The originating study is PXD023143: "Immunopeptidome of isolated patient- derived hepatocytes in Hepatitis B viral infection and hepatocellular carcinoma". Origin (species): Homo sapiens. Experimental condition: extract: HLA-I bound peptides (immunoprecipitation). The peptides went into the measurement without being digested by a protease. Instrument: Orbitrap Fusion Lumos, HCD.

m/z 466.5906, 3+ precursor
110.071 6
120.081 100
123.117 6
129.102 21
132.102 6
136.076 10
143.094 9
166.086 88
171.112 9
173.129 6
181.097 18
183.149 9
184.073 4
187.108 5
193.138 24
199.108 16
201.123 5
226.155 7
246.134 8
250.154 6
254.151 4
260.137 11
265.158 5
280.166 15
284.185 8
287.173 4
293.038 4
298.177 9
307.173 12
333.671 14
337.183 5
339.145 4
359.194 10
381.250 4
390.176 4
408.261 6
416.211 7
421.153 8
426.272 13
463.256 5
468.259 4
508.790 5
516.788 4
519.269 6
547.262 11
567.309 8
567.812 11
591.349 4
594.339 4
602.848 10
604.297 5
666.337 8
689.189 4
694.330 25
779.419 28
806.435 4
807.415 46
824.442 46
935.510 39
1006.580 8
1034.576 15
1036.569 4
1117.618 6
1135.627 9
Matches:
1) GERGFFIKPTVF [0.99]
Elemental formula: C68H100N16O16; Theoretical neutral mass: 1396.7503 Da; Intensity explained: 58%; Bonds covered: 7 of 11; Protein match: Aldehyde dehydrogenase X, mitochondrial (ALDH1B1, P30837); Organism: Homo sapiens
Peak assignments:
| m/z | ion |
|---|---|
| 166.086 | y1 |
| 265.158 | y2 |
| 463.256 | y4 |
| 591.349 | y5 |
| 547.262 | b5 |
| 694.330 | b6 |
| 807.415 | b7 |
| 935.510 | b8 |
| 468.259 | b8++ |
| 516.788 | b9++ |
| 567.309 | b10++ |
| 287.173 | y5-H2O++ |
| 519.269 | a5 |
| 666.337 | a6 |
| 779.419 | a7 |
| 171.112 | internal PT-CO |
| 173.129 | internal TV-CO |
| 181.097 | internal PT-H2O |
| 199.108 | internal PT |
| 201.123 | internal TV |
| 226.155 | internal KP |
| 280.166 | internal PTV-H2O |
| 298.177 | internal PTV |
| 426.272 | internal KPTV |
| 120.081 | imm(F) |